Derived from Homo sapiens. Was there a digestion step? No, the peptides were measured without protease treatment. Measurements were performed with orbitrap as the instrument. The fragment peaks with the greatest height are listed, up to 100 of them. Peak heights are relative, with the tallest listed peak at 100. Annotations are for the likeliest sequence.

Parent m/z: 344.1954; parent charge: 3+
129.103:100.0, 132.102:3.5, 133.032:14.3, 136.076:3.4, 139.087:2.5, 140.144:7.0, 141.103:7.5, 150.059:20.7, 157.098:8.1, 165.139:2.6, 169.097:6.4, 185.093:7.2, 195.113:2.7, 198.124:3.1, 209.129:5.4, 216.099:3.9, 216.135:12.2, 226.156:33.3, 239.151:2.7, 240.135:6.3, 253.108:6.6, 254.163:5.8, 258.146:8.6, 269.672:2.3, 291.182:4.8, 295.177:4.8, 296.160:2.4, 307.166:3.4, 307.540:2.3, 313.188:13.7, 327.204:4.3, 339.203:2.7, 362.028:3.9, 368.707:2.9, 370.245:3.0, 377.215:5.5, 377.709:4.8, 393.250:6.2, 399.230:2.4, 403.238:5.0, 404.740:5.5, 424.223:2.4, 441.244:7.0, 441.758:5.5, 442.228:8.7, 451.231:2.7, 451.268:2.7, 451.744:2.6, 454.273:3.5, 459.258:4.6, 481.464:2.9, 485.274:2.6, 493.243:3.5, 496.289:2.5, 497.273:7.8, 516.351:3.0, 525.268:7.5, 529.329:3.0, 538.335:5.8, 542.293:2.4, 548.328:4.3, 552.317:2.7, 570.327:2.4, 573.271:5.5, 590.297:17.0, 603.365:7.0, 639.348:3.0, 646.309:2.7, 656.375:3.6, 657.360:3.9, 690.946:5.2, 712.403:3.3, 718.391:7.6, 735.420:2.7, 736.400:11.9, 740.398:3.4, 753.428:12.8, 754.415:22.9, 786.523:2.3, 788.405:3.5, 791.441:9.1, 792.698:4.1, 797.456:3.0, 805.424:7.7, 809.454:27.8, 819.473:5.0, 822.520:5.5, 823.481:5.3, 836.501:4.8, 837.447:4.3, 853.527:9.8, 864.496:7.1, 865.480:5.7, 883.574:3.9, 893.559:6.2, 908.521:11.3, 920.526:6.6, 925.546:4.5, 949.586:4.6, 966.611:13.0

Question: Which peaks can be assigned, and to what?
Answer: 150.059 = y_1 | 493.243 = y_4 | 590.297 = y_5 | 718.391 = y_6 | 240.135 = y_6^3 | 805.424 = y_7 | 451.744 = y_8^2 | 226.156 = b_2 | 313.188 = b_3 | 157.098 = b_3^2 | 538.335 = b_5 | 269.672 = b_5^2 | 573.271 = y_5-17 | 788.405 = y_7-17 | 209.129 = b_2-17 | 295.177 = b_3-18 | 296.160 = b_3-17 | 864.496 = b_8-17 | 327.204 = internal PKT | 441.244 = internal PKTN

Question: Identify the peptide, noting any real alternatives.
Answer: {"KPSKPKTNM": "99%"}